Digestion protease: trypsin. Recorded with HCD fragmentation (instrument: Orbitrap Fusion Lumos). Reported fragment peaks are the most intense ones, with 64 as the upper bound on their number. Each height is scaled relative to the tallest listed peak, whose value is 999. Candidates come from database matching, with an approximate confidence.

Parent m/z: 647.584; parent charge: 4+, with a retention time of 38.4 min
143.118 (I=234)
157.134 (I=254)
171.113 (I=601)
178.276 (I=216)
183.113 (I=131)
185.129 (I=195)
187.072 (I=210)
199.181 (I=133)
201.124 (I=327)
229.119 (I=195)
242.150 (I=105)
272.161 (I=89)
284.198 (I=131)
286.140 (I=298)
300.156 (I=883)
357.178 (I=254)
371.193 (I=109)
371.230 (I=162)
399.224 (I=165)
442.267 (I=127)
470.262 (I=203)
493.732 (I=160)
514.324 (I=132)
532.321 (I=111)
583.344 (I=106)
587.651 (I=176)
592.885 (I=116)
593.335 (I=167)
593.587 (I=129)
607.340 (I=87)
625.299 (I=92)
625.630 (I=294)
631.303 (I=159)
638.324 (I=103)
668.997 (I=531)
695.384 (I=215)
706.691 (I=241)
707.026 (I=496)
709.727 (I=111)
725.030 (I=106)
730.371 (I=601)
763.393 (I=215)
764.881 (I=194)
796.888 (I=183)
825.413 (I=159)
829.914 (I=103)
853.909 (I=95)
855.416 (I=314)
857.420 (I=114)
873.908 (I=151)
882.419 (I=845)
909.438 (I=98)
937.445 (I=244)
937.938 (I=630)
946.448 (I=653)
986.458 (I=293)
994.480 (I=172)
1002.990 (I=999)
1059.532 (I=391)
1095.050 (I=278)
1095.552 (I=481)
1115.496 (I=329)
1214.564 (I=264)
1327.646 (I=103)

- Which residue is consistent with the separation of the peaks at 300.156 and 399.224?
  Gap 99.068: valine (V), residue mass 99.068.

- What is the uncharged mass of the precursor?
  That works out to 2586.307 Da: (m/z − 1.00728) × 4.

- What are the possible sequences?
  1) LGEVALLQGNHQIVEMC(+57.02)YQRTK: confident

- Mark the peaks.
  [(143.118, "a2"), (157.134, "int AL-28"), (171.113, "b2"), (185.129, "int AL"), (187.072, "int GE"), (201.124, "int EV-28"), (229.119, "int EV"), (242.150, "int LQ"), (272.161, "a3"), (284.198, "int VAL"), (286.140, "int GEV"), (300.156, "b3"), (357.178, "int GEVA"), (371.230, "a4"), (399.224, "b4"), (442.267, "a5"), (470.262, "b5"), (493.732, "y7^2"), (532.321, "y4"), (583.344, "b6"), (631.303, "y15^3"), (668.997, "y16^3"), (695.384, "y5"), (706.691, "y17^3"), (707.026, "y17^3 M+1"), (730.371, "y18^3"), (763.393, "y19^3"), (796.888, "y12^2"), (825.413, "y21^3"), (853.909, "y13^2"), (855.416, "y6"), (873.908, "y14-17^2"), (882.419, "y14^2"), (937.445, "y15-18^2"), (937.938, "y15-17^2"), (946.448, "y15^2"), (986.458, "y7"), (994.480, "y16-17^2"), (1002.990, "y16^2"), (1059.532, "y17^2"), (1095.050, "y18^2"), (1095.552, "y18^2 M+1"), (1115.496, "y8"), (1214.564, "y9"), (1327.646, "y10")]

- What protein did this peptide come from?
  Coatomer subunit alpha (COPA, P53621, Homo sapiens), residues 677 to 698 (other genes whose proteins hold it: 1).

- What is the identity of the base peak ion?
  The peak at m/z 1002.990 comes from y16^2, that is, the last 16 residues (LQGNHQIVEMCYQRTK), charge 2+.

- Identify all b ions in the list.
  b2, b3, b4, b5 and b6.

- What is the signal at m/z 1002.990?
  The annotation at m/z 1002.990 is y16^2, which stands for the last 16 residues (LQGNHQIVEMCYQRTK), charge 2+.